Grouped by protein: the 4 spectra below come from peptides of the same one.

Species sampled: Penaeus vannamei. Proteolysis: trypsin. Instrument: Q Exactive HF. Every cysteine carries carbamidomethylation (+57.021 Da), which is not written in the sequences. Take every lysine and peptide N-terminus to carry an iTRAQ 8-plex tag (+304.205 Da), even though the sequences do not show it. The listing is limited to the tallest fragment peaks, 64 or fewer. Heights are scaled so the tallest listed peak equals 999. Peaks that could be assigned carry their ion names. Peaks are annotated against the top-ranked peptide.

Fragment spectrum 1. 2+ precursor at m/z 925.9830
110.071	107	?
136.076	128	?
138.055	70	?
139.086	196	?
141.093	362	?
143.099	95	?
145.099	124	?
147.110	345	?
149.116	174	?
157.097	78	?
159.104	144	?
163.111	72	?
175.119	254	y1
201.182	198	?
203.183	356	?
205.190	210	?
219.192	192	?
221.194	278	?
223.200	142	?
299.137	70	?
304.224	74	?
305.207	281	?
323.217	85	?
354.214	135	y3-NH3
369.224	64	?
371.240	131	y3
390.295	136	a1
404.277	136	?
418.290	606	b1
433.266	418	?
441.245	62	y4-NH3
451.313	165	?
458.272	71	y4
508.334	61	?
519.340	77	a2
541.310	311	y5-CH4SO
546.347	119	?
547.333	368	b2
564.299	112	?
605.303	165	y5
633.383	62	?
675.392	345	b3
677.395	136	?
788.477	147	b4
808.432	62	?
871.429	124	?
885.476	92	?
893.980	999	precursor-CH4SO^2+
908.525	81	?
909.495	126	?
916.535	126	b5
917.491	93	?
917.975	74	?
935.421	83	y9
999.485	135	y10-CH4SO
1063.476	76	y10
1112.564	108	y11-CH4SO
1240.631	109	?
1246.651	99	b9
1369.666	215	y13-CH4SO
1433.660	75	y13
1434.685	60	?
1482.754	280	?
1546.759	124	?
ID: LEQIQGGTDM[+15.9949]SPVR, 0.99

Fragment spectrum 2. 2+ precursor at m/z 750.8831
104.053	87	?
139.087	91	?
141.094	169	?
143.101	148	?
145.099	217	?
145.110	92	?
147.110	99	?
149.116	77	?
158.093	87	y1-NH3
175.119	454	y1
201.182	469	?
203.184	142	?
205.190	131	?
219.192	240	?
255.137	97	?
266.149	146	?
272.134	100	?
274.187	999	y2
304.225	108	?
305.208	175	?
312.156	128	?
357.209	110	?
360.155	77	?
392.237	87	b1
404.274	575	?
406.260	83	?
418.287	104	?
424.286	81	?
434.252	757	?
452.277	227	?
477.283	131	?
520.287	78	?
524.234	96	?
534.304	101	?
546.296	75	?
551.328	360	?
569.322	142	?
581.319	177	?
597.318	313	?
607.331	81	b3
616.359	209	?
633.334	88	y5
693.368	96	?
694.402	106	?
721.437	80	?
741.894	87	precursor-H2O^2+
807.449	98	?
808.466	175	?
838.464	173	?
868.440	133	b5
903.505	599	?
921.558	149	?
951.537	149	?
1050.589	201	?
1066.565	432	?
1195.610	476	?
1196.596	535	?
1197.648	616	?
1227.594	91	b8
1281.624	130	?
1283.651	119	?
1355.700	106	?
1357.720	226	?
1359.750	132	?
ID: STNFNPFDVR, 0.90

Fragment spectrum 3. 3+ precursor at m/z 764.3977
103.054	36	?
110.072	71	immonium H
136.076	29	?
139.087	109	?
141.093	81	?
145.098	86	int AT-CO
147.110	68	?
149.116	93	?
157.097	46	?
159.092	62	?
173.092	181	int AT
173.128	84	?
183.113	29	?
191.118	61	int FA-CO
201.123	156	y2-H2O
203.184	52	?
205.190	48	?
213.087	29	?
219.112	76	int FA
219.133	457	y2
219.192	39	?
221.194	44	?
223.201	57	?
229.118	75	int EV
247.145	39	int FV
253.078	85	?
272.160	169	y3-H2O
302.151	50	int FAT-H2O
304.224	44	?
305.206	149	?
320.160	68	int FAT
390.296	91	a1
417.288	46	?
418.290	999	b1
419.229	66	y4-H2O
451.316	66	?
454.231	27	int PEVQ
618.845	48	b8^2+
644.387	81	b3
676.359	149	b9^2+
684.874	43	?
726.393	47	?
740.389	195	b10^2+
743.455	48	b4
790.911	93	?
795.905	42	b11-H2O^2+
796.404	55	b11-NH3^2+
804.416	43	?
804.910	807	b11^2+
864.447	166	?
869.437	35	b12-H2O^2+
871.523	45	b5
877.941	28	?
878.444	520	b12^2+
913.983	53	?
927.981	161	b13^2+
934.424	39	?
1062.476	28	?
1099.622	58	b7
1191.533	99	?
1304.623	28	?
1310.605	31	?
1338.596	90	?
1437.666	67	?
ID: LPEVQLDHDQEFVFATV, 0.99

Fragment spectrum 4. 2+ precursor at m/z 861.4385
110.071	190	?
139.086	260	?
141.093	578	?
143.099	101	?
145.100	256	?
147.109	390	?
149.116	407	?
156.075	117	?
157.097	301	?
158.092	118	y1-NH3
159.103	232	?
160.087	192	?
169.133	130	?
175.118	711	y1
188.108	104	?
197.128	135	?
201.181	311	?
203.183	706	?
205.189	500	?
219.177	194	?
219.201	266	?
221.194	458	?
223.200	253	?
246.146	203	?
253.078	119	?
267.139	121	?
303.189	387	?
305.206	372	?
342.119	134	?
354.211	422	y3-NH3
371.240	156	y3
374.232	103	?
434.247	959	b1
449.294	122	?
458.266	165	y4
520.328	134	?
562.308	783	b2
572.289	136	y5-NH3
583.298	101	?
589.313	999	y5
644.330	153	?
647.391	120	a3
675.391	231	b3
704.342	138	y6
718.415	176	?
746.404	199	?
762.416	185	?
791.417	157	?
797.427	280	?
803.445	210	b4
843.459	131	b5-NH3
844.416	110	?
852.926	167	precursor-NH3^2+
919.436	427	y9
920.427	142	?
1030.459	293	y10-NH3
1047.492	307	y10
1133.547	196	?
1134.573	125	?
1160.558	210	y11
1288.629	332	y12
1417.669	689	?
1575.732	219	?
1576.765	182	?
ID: EQIQGGTDMSPVR, 0.99

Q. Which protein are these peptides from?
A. Apple domain-containing protein (C7M84_021712, A0A3R7PF83).

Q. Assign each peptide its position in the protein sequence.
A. STNFNPFDVR (46-55), LEQIQGGTDMSPVR (91-104), EQIQGGTDMSPVR (92-104), LPEVQLDHDQEFVFATV (105-121).

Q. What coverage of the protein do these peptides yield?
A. Coverage: 41 of 669 residues, 6%.